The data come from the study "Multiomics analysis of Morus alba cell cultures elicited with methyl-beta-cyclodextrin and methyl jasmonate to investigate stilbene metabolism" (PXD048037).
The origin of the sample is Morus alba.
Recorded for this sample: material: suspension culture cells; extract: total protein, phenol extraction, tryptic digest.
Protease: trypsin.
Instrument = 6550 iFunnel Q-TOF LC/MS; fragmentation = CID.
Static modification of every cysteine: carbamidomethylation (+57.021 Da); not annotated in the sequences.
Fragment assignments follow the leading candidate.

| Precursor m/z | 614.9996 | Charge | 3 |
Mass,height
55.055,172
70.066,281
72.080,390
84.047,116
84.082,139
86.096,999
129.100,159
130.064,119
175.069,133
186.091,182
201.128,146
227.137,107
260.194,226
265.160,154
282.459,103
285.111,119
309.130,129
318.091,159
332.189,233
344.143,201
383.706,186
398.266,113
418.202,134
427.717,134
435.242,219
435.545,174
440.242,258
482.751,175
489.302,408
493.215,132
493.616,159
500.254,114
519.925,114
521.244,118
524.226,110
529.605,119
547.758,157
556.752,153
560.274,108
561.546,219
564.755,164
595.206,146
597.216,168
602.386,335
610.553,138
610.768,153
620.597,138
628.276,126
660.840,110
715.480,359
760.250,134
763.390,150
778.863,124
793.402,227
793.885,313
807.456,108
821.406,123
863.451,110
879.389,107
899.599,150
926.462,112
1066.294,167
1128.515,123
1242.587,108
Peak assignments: 260.19 y2 | 489.30 y4 | 602.39 y5 | 715.48 y6 | 344.14 b3 | 500.25 b4 | 926.46 b8 | 521.24 b9^2 | 1128.52 b10 | 564.76 b10^2 | 318.09 internal DDS | 70.07 P immonium | 86.10 L/I immonium
Peptide: DDLRLPTDDSLLTQIK
Confidence: 99%
Alternative assignments: n/a
PTMs: none
Formula: C79H135N21O29
Calculated mass: 1841.9735 Da
Explained intensity: 31%
Bonds covered: 8 of 15
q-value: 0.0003
Protein match: Eukaryotic translation initiation factor 5A (L484_015229, W9S2P4)
Measured neutral mass: 1841.977 Da